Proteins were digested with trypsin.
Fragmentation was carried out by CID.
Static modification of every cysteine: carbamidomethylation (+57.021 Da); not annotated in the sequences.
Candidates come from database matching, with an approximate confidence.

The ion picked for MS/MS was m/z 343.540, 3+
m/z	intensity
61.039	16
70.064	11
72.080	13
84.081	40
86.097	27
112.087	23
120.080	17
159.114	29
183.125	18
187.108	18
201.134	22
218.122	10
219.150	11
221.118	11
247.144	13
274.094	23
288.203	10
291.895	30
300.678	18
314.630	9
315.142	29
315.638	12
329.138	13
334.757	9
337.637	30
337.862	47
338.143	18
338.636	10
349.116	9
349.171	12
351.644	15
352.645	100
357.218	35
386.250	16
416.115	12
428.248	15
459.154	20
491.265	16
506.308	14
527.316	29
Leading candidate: KSVHAAFIR (confidence 85%)
Elemental formula: C47H77N15O11 | Cleavages seen: 2 of 8
Ion assignments: 337.862 is prec-NH3^3+, 84.081 is K-NH3 immonium, 86.097 is L/I immonium, 112.087 is R-NH3 immonium, 120.080 is F immonium, 506.308 is y(4), 72.080 is V immonium, 218.122 is b(4)-NH3^2+, 288.203 is y(2)